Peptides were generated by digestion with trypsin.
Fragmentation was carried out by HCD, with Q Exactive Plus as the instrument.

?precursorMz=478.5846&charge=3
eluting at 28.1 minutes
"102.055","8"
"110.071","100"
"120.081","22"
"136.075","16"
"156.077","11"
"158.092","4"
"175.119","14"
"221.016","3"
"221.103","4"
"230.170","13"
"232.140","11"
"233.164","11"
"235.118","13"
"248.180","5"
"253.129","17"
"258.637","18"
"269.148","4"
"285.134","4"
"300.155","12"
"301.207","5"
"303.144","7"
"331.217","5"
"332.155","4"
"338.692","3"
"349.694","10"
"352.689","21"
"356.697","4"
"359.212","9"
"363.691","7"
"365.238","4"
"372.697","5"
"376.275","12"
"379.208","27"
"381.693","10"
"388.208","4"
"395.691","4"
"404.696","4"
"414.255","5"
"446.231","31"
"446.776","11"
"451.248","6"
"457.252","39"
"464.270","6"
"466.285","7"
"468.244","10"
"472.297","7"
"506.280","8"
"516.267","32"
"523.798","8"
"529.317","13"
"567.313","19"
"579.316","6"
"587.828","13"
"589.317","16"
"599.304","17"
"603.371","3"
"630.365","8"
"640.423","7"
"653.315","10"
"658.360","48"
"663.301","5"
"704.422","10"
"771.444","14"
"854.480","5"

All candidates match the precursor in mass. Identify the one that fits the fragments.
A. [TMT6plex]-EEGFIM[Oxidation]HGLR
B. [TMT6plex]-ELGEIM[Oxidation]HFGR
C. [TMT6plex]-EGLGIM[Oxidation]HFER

Answer: B
Matched b and y ions by option: 2 for A, 12 for B and 3 for C.

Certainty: high
Fragment ions: 110.071: imm H, 658.360: b4, 457.252: precursor-64^3, 516.267: y4, 379.208: y3, 120.081: imm F, 258.637: y4^2, 599.304: y5-64, 175.119: y1, 771.444: b5, 230.170: intact tag, 529.317: b3, 300.155: y5-64^2, 232.140: y2, 359.212: b1, 102.055: imm E, 630.365: a4, 472.297: b2, 663.301: y5, 331.217: a1, 854.480: b6-64, 332.155: y5^2, 158.092: y1-17, 285.134: internal HF